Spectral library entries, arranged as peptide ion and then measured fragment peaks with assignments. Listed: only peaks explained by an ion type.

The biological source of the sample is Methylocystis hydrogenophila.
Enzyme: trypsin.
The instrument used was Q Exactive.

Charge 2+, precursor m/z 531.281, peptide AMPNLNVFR
86.097 50 imm(L/I)
87.056 3 imm(N)
104.053 10 imm(M)
120.081 18 imm(F)
175.090 60 a2
175.119 15 y1
184.108 6 internal PN-CO
186.123 5 internal NV-CO
203.085 13 b2
212.103 38 internal PN
214.119 4 internal NV
228.135 2 internal NL
305.161 2 y2-NH3
322.187 12 y2
325.187 8 internal PNL
421.256 11 y3
421.730 22 y7-NH3(2+)
430.243 100 y7(2+)
439.230 3 internal PNLN
495.762 1 y8(2+)
518.273 2 y4-NH3
535.299 24 y4
538.298 3 internal PNLNV
648.383 34 y5
745.397 7 y6-NH3
762.425 45 y6
842.459 4 y7-NH3
859.479 84 y7
Estimated confidence: confident

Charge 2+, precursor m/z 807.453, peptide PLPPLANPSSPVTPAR
308.197 3 b3
343.209 2 y3
379.235 3 internal PPLA
493.277 3 internal PPLAN
640.379 2 y6
653.860 5 y13(2+)
702.386 100 y14(2+)
911.495 11 y9
1025.537 5 y10
1096.573 3 y11
1209.649 1 y12
1306.714 6 y13
1403.766 4 y14
Estimated confidence: confident